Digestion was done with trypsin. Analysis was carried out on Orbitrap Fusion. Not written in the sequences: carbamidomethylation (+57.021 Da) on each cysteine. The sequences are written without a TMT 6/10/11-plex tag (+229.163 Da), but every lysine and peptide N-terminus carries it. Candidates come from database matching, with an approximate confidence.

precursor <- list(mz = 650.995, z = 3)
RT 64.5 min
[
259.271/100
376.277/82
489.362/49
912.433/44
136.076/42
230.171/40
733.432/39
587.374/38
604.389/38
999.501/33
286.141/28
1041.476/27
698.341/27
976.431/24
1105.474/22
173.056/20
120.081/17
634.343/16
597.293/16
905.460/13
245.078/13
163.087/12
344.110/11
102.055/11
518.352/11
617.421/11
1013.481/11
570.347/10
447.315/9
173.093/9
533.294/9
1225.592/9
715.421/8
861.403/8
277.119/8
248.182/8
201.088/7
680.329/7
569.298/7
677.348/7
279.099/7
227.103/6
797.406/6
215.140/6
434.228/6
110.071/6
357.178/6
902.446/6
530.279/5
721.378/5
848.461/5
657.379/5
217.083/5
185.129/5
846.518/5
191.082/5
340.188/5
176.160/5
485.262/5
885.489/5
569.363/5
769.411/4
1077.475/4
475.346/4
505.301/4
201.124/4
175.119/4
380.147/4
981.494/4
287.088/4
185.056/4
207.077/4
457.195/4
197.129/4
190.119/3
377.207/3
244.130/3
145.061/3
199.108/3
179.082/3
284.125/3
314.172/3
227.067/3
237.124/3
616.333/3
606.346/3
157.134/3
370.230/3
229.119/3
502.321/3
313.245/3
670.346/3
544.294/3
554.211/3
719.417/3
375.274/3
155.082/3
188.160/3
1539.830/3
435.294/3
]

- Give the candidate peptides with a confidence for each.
  - M[+15.9949]GYTYDEIEDLK, very strong

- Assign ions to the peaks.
  - 376.277: y1
- 489.362: y2
- 604.389: y3
- 733.432: y4
- 846.518: y5
- 377.207: b1
- 434.228: b2
- 597.293: b3
- 698.341: b4
- 861.403: b5
- 976.431: b6
- 1105.474: b7
- 715.421: y4-H2O
- 370.230: b2-CH4SO
- 533.294: b3-CH4SO
- 634.343: b4-CH4SO
- 680.329: b4-H2O
- 797.406: b5-CH4SO
- 912.433: b6-CH4SO
- 1041.476: b7-CH4SO
- 569.298: a3
- 670.346: a4
- 1077.475: a7
- 380.147: int TYD
- 102.055: immonium E
- 136.076: immonium Y
- 230.171: whole tag